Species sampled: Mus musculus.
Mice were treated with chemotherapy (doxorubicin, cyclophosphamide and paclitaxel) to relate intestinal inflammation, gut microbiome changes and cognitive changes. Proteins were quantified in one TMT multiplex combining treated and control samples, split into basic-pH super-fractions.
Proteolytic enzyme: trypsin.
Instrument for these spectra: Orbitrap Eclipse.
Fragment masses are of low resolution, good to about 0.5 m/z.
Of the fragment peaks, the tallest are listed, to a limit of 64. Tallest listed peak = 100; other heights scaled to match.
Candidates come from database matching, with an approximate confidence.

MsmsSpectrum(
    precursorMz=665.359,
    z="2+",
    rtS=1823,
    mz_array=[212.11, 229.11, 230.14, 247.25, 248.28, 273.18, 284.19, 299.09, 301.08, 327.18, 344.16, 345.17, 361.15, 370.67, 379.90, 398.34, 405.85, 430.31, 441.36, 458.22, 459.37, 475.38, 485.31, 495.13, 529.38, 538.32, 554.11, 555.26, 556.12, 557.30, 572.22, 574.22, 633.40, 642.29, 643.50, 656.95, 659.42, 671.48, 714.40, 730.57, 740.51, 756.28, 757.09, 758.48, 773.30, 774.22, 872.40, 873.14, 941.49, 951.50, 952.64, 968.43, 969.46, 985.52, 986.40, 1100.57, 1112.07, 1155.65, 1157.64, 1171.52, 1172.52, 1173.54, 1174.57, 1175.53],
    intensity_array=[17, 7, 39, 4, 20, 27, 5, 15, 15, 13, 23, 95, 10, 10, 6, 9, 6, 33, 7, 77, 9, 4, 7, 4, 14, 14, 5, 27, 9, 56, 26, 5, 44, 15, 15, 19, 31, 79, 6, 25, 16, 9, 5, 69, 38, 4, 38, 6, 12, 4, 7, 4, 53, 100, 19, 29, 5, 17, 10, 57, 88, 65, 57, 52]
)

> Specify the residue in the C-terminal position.
R = arginine.

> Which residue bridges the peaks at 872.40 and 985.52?
Observed 113.12, residue mass 113.08, matched to leucine or isoleucine (L/I).

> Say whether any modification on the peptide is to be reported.
Yes. On the peptide: a TMT 6/10/11-plex tag on the N-terminus.

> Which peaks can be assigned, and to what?
y2 at 361.15; y3 at 475.38; y4 at 572.22; y5 at 659.42; y6 at 773.30; y7 at 872.40; y8 at 985.52; b1 at 345.17; b2 at 458.22; b3 at 557.30; b4 at 671.48; b5 at 758.48; b7 at 969.46; b8 at 1155.65; y2-17 at 344.16; y4-17 at 555.26; y5-17 at 642.29; y6-17 at 756.28; y8-17 at 968.43; b7-18 at 951.50; a2 at 430.31; a3 at 529.38; a7 at 941.49; b2+i at 459.37; y4-17+i at 556.12; y6-17+i at 757.09; y6+i at 774.22; y8+i at 986.40

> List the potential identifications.
#1 [TMT6plex]-DLVNSPNWR (prob. 0.99)

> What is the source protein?
Desmocollin-2 (Dsc2, P55292), residues 382 to 390.

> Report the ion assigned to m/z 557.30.
m/z 557.30 = b3; the first 3 residues (DLV), charge 1+.